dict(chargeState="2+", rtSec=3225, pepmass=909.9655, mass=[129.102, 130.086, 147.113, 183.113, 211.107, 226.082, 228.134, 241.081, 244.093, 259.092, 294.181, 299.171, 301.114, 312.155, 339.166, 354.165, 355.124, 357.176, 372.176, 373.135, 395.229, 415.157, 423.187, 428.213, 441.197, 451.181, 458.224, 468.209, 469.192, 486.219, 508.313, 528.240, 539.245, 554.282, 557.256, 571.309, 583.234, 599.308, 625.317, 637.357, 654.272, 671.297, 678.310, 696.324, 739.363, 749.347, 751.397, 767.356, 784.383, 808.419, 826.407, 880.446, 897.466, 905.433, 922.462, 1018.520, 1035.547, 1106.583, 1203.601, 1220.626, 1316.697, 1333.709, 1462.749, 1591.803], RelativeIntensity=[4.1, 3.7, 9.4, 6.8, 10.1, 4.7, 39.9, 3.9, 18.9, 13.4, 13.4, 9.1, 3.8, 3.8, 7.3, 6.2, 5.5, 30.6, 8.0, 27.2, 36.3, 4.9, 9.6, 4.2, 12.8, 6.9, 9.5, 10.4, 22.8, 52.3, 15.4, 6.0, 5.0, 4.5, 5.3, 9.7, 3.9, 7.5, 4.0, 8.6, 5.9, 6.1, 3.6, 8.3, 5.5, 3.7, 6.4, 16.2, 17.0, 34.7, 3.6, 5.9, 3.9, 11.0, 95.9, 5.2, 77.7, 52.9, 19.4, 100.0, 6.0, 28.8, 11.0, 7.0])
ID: LNEEINAINGNEITFK (firm)
Error: +0.3 ppm | Cleavages seen: 14 of 15 | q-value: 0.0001 | Residues whose order the peaks leave open: L1-N2
Peaks accounted for: y_11 1220.626, y_8 922.462, y_9 1035.547, y_10 1106.583, b_4 486.219, b_2 228.134, y_3 395.229, y_7 808.419, b_3 357.176, y_12 1333.709, internal-NEE 373.135, b_4-NH3 469.192, y_11-NH3 1203.601, internal-NE 244.093, b_7 784.383, b_7-NH3 767.356, y_4 508.313, y_2 294.181, internal-EE 259.092, y_8-NH3 905.433, y_13 1462.749, b_4-H2O 468.209, b_2-NH3 211.107, a_5 571.309, a_4 458.224, y_1 147.113, internal-INA 299.171, y_5 637.357, b_6-NH3 696.324, internal-EEI 372.176, b_5 599.308, b_3-H2O 339.166, y_14 1591.803, y_6 751.397, internal-EEI-H2O 354.165, b_8-NH3 880.446, internal-NEE-H2O 355.124, y_9-NH3 1018.520, internal-NGNE 415.157, internal-NE-H2O 226.082, internal-EINA 428.213, y_1-H2O 129.102, internal-EE-H2O 241.081, b_8 897.466, internal-GNE 301.114, y_1-NH3 130.086

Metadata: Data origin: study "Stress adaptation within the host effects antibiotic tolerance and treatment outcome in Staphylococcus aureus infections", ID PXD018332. organism=Staphylococcus aureus. Recorded for this sample: extract: insoluble protein fraction, trypsin digest. Proteins were subjected to digestion with trypsin. Analysis was carried out on Q Exactive.